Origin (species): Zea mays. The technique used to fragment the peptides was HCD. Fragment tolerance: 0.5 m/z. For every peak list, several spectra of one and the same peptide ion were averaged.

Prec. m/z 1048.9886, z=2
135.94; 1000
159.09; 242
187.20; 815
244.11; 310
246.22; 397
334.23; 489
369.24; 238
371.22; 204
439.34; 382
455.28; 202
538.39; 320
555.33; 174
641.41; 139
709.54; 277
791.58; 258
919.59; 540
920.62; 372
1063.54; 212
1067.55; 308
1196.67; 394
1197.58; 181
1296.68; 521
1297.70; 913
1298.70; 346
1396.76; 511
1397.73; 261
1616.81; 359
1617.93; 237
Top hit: YAVFGYVTEN(deam)EDYLADVK
Match probability: 90%
Next best: n/a
Mods: deamidation on N10
Calculated mass: 2095.9626 Da
Matched intensity: 44%
Bonds covered: 8 of 17
Annotation:
y2: 246.22
b3: 334.23
b5: 538.39
y9: 1067.55
y10: 1196.67
y10 iso1: 1197.58
y11: 1297.70
y11 iso1: 1298.70
y12: 1396.76
y12 iso1: 1397.73
y14: 1616.81
y14 iso1: 1617.93